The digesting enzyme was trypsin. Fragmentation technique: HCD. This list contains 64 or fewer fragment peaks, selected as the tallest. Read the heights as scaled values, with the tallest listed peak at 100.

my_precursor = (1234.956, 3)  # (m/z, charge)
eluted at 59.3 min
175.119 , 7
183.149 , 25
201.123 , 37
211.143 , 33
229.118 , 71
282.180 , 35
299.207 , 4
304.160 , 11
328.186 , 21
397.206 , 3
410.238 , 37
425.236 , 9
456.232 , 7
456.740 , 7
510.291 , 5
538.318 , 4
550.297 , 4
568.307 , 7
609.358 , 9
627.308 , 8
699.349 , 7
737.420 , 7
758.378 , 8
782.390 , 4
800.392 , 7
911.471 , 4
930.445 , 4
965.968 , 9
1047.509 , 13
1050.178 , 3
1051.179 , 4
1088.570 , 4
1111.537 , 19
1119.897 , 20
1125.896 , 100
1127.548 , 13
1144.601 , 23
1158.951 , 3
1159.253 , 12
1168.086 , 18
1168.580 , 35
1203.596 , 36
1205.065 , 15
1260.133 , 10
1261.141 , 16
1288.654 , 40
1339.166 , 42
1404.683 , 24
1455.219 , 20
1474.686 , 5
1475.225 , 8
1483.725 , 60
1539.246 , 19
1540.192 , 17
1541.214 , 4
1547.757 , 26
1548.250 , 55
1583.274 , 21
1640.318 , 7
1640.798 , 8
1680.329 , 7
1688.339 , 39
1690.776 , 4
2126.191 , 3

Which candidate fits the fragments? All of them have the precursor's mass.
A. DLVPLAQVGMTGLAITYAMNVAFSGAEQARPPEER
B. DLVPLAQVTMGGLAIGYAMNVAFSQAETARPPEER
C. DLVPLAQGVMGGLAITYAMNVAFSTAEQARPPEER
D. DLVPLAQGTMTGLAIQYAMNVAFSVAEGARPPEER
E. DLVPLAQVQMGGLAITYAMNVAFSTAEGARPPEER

Choice D (DLVPLAQGTMTGLAIQYAMNVAFSVAEGARPPEER). Looking at matched b and y ions, we get 15 for A, 14 for B, 15 for C, 27 for D and 16 for E.

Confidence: confident
Assignments:
175.119: y1
183.149: internal PL-CO
201.123: a2
211.143: internal PL
229.118: b2
282.180: internal PLA
304.160: y2
328.186: b3
410.238: internal PLAQ
425.236: b4
456.232: y8²⁺
538.318: b5
568.307: internal PLAQGT
609.358: b6
627.308: y5
737.420: b7
758.378: y14²⁺
911.471: y8
930.445: y17²⁺
965.968: y18²⁺
1047.509: y19²⁺
1111.537: y10
1125.896: y32³⁺
1168.086: y21²⁺
1168.580: y21²⁺ isotope
1203.596: y22²⁺
1260.133: y23²⁺
1288.654: y24²⁺
1339.166: y25²⁺
1404.683: y26²⁺
1455.219: y27²⁺
1475.225: y28-NH3²⁺
1483.725: y28²⁺
1539.246: y29-NH3²⁺
1547.757: y29²⁺
1548.250: y29²⁺ isotope
1583.274: y30²⁺
1688.339: y32²⁺